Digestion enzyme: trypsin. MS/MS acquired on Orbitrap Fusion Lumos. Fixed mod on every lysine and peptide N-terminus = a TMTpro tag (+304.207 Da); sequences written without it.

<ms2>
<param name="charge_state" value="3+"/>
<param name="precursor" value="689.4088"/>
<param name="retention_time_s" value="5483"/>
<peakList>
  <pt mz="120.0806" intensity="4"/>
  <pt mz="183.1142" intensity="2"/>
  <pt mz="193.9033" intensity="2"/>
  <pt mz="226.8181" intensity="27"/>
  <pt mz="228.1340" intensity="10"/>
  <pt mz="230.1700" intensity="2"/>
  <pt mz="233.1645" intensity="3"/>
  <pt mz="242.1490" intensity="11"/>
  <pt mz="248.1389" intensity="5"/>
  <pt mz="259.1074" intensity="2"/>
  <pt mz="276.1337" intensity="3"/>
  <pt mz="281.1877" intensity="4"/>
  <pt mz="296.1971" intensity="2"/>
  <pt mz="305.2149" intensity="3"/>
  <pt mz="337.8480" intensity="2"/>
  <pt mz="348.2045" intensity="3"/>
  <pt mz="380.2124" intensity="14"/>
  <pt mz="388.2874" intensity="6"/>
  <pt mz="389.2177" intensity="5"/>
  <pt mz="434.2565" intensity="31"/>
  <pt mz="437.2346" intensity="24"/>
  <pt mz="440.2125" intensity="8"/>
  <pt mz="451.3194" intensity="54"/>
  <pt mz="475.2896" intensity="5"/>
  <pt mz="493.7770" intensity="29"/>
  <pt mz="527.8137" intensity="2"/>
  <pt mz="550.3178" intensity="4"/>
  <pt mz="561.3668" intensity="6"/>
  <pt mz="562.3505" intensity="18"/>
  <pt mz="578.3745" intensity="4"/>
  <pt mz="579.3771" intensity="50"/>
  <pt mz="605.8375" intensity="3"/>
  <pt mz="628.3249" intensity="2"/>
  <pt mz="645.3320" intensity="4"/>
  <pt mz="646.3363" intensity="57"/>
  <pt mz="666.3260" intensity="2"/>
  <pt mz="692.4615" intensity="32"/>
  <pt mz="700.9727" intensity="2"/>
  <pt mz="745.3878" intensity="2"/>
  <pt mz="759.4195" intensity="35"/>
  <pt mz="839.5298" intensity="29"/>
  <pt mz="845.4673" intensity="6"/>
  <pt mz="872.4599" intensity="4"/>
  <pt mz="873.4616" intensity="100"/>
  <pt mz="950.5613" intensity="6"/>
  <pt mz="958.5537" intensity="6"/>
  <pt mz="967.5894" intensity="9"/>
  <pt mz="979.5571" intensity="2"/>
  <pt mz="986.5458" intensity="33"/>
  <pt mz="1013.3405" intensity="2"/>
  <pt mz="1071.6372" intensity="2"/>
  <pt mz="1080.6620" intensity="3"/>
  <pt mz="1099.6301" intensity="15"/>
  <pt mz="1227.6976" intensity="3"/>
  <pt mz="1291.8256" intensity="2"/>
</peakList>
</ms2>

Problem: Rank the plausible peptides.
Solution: {"EPDLNLLQFLQK": "99%"}

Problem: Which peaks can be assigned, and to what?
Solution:
* 120.0806 = F immonium
* 228.1340 = int(LN)
* 242.1490 = int(LQ)
* 248.1389 = int(QF-CO)
* 276.1337 = int(QF)
* 305.2149 = whole tag
* 389.2177 = int(LQF)
* 434.2565 = b1
* 440.2125 = int(PDLN)
* 451.3194 = y1
* 561.3668 = y2-H2O
* 562.3505 = y2-NH3
* 579.3771 = y2
* 628.3249 = b3-H2O
* 646.3363 = b3
* 692.4615 = y3
* 759.4195 = b4
* 839.5298 = y4
* 845.4673 = a5
* 873.4616 = b5
* 950.5613 = y5-NH3
* 958.5537 = a6
* 967.5894 = y5
* 986.5458 = b6
* 1071.6372 = a7
* 1080.6620 = y6
* 1099.6301 = b7
* 1227.6976 = b8

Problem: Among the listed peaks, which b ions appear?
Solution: b1, b3, b4, b5, b6, b7 and b8.

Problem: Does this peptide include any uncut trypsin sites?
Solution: Missed cleavages: none.

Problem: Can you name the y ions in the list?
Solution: y1, y2, y3, y4, y5 and y6.